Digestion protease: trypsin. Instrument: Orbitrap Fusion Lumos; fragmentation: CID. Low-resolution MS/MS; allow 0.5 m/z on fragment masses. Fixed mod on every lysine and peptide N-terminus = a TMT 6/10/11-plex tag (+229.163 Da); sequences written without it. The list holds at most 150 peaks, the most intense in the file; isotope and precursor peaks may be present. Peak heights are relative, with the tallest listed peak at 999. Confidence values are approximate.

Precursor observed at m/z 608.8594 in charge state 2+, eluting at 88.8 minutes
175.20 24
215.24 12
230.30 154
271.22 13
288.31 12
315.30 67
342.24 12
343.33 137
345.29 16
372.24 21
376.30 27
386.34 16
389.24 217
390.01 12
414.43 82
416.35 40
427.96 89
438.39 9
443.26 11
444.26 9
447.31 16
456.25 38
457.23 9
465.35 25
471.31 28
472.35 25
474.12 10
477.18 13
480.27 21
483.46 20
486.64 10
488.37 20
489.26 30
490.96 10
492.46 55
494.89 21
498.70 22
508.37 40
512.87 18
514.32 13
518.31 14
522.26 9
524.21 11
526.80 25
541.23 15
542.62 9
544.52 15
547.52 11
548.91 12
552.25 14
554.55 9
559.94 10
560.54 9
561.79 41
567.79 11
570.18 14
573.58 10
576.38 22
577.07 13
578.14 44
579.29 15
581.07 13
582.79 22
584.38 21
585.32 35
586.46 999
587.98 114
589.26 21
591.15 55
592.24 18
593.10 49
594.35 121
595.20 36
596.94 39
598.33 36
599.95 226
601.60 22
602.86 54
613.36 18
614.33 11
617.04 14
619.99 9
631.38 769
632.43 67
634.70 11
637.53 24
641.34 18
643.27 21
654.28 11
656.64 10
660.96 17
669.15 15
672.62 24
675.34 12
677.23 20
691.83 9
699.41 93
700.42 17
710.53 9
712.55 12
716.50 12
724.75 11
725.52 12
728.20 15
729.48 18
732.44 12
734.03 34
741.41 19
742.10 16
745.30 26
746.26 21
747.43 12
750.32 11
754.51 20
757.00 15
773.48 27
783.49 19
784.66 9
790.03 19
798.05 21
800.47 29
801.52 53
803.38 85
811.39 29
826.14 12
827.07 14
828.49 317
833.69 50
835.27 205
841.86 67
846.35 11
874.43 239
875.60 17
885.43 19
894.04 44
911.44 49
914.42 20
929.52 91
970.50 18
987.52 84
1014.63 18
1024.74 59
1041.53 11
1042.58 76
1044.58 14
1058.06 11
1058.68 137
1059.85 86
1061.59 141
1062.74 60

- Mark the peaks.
  586.46,b4
631.38,y5
828.49,b6
874.43,y8
599.95,parent-H2O++
389.24,y3
343.33,b1
699.41,b5
929.52,b7
803.38,y7
414.43,b2
1042.58,b8
632.43,y5 isotope
315.30,a1
911.44,b7-H2O
800.47,a6
471.31,b3
175.20,y1
372.24,y3-NH3
700.42,b5 isotope
875.60,y8 isotope

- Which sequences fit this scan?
  LAGDLETLR
Match confidence: almost certain

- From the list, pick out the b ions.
  b1, b2, b3, b4, b5, b6, b7 and b8.

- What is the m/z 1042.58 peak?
  m/z 1042.58 is identified as b8, representing the first 8 residues (LAGDLETL), charge 1+.

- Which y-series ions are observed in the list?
  y1, y3, y5, y7 and y8.